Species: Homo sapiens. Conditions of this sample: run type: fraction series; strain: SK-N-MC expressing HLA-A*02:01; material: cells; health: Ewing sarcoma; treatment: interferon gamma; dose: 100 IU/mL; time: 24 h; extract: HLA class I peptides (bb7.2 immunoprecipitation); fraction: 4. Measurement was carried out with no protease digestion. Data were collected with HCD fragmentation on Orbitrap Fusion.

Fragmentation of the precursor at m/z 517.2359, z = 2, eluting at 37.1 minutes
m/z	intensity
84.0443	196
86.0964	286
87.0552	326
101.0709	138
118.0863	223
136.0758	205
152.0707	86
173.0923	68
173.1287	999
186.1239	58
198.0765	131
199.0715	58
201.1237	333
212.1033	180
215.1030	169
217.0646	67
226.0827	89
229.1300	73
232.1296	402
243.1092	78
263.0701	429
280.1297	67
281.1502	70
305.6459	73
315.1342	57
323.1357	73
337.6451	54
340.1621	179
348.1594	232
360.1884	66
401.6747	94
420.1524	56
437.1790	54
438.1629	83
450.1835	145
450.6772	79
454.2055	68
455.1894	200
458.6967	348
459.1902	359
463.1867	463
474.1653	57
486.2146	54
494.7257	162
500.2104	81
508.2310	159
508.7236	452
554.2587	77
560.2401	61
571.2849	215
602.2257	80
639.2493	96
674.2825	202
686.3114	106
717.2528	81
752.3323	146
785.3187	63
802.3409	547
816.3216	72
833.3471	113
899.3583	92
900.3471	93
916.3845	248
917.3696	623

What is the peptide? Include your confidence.
#1 SIM(+15.99)DPNQNV [99%]

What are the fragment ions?
ion	m/z
Imm-Q-NH3	84.0443
Imm-L/I	86.0964
Imm-N	87.0552
Imm-Q	101.0709
y_1	118.0863
a_2	173.1287
b_2	201.1237
internal PN	212.1033
y_2-NH3	215.1030
y_2	232.1296
internal NQ	243.1092
internal M(+15.99)D	263.0701
internal PNQ	340.1621
b_3	348.1594
y_3	360.1884
internal PNQN	454.2055
internal DPNQ	455.1894
b_4	463.1867
internal M(+15.99)DPN	474.1653
p-H2O²⁺	508.2310
p-NH3²⁺	508.7236
y_5-NH3	554.2587
b_5	560.2401
y_5	571.2849
b_6	674.2825
y_6	686.3114
b_7-NH3	785.3187
b_7	802.3409
y_7-NH3	816.3216
y_7	833.3471
b_8-NH3	899.3583
b_8	916.3845

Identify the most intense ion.
For m/z 173.1287, the assignment is a_2: the first 2 residues (SI), charge 1+, minus CO.

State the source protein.
Rho-related GTP-binding protein RhoE (RND3, P61587), residues 14 to 22.

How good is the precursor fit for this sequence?
Calc. m/z 517.2346, error +2.5 ppm.